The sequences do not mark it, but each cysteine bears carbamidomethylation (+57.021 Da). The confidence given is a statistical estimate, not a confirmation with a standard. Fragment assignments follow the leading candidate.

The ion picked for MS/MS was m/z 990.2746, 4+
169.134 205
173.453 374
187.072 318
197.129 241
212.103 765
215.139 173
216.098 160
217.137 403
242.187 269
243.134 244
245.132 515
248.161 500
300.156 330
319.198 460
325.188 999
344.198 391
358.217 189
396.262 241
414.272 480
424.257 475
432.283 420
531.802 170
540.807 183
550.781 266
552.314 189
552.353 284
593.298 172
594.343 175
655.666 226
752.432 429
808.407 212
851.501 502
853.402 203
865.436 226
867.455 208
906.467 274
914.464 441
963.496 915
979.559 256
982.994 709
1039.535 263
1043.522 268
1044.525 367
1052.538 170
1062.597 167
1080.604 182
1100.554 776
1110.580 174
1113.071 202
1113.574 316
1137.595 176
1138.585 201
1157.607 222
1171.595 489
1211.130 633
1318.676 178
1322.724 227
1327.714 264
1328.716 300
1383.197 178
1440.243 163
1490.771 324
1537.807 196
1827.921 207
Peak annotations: {"int PNL": 325.188, "y9+": 963.496, "y10+": 1100.554, "int PN": 212.103, "y19++": 982.994, "y23++": 1211.130, "b8+": 851.501, "y2+": 248.161, "y11+": 1171.595, "y4-H2O+": 414.272, "int PNLV": 424.257, "y3+": 319.198, "y18++": 914.464, "b7+": 752.432, "y4+": 432.283, "int PVF": 344.198, "b3+": 300.156, "b2+": 187.072, "y21++ iso1": 1113.574, "y8+": 906.467, "int IK": 242.187, "y10++": 550.781, "y20++": 1039.535, "b9+": 979.559, "int LE": 243.134, "int PV": 197.129, "b12+": 1322.724, "y19+++": 655.666, "y18+": 1827.921, "int PV-CO": 169.134, "y21++": 1113.071, "b32+++": 1138.585, "int PNLVQ": 552.314, "b10++": 540.807, "b10+": 1080.604, "y26++": 1383.197, "y25++": 1318.676, "int PVFIH": 594.343, "int TL": 215.139, "b10-H2O++": 531.802, "b10-H2O+": 1062.597, "int NT": 216.098}
Possible sequences: {"DAIKPNLVQTLENTPVFIHGGPFANIAHGCNSILATK": "99%"}
PTMs: only the fixed ones
Formula: C177H281N49O52S
Mass error: +3.1 ppm
Observed mass: 3957.069 Da

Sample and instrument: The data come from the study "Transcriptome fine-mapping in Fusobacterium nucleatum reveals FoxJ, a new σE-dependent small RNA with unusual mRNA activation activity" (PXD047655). In terms of species, the sample is from Fusobacterium nucleatum subsp. nucleatum ATCC 23726. Recorded for this sample: strain: ATCC 23726; material: cells; genome: NZ_CP028109.1. Peptides were produced with trypsin as the protease. Instrument: Orbitrap Fusion, HCD.